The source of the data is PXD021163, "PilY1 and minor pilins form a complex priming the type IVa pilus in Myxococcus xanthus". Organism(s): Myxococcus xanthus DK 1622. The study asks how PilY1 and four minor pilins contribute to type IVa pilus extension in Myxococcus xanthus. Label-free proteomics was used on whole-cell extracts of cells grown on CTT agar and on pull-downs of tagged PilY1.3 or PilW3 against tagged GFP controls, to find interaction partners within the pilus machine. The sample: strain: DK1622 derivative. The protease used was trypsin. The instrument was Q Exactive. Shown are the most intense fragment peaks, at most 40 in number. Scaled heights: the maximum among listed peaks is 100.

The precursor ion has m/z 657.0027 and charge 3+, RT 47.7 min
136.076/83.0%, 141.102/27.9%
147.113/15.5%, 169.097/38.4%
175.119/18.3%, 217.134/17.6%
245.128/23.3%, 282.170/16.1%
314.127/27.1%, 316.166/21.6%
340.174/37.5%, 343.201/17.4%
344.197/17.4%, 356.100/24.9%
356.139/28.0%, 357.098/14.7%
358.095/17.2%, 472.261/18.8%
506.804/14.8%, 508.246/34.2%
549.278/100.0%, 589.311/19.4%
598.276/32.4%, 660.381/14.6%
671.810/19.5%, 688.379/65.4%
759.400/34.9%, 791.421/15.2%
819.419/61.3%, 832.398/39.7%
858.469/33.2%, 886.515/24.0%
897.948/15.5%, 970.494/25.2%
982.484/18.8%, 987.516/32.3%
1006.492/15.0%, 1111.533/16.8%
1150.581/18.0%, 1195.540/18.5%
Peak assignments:
y1: 147.11
y4: 472.26
y6: 759.40
y7: 858.47
y8: 987.52
y9: 1150.58
b5: 589.31
b6: 688.38
b7: 819.42
b8: 982.48
b9: 1111.53
y8-NH3: 970.49
a6: 660.38
a7: 791.42
imm Y: 136.08
Match: FRIDGVMYEVMRPPMK
Posterior probability: 0.99
Formula: C88H141N23O22S3
Calculated monoisotopic mass: 1967.9784 Da
Share of listed intensity explained: 42%
Bonds covered: 8 of 15
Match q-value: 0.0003
Source protein: Type IV pilus assembly ATPase PilB (pilB, Q1D098)
Position in protein: 211-226
Taxon: Myxococcus xanthus
Precursor neutral mass: 1967.986 Da
Residues whose order the peaks leave open: F1-G5, M11-R12, P13-M15